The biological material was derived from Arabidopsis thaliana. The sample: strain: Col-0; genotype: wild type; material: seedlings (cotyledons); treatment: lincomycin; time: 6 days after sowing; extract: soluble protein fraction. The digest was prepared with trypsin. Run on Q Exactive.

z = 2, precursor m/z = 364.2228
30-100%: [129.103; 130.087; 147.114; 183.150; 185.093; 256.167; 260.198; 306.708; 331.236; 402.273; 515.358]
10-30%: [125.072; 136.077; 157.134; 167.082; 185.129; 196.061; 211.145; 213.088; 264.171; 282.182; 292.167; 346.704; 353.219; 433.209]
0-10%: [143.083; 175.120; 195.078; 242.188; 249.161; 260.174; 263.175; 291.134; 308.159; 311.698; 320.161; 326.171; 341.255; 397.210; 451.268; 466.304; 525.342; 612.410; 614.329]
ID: DPIAALK 99%
PTMs: none
Chemical formula: C33H58N8O10
Calculated monoisotopic mass: 726.4276 Da
Share of listed intensity explained: 81%
Bond coverage: 6 of 6
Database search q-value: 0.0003
Order not shown by the fragments: none
Peak labels: 147.114: y1+; 260.198: y2+; 331.236: y3+; 402.273: y4+; 515.358: y5+; 612.410: y6+; 306.708: y6++; 213.088: b2+; 326.171: b3+; 397.210: b4+; 129.103: y1-H2O+; 130.087: y1-NH3+; 242.188: y2-H2O+; 195.078: b2-H2O+; 308.159: b3-H2O+; 185.093: a2+; 143.083: int AA; 157.134: int IA-CO; 183.150: int PI-CO; 185.129: int IA; 211.145: int PI; 256.167: int IAA; 282.182: int PIA; 353.219: int PIAA; 466.304: int PIAAL